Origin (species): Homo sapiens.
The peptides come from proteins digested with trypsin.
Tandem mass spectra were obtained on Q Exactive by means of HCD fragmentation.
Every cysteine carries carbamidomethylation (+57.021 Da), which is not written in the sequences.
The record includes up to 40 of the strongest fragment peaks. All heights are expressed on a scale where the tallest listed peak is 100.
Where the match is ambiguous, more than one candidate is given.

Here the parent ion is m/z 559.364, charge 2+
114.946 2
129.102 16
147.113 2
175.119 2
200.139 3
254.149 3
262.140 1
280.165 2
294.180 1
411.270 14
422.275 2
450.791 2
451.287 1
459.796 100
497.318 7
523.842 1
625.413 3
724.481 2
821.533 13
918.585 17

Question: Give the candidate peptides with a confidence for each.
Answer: {"AKPPVKPKPR": "99%"}

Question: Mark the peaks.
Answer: y1 +R = 175.119; y4 +PKP = 497.318; y5 +K = 625.413; y6 +V = 724.481; y7 +P = 821.533; y7²⁺ = 411.270; y8 +P = 918.585; y8²⁺ = 459.796; y9²⁺ +K = 523.842; b2 +AK = 200.139; y8-NH3²⁺ = 451.287; b3-NH3 = 280.165; internal-PPV = 294.180; internal-KPPV = 422.275

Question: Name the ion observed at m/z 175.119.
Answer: Assignment for m/z 175.119: y1, i.e. the last residue (R), charge 1+.

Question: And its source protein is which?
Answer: 182 kDa tankyrase-1-binding protein (TNKS1BP1, Q9C0C2), residues 36 to 45.

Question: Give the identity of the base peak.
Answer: That peak, m/z 459.796, is y8²⁺: the last 8 residues (PPVKPKPR), charge 2+.

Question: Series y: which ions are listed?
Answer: y1, y4, y5, y6, y7, y8 and y9.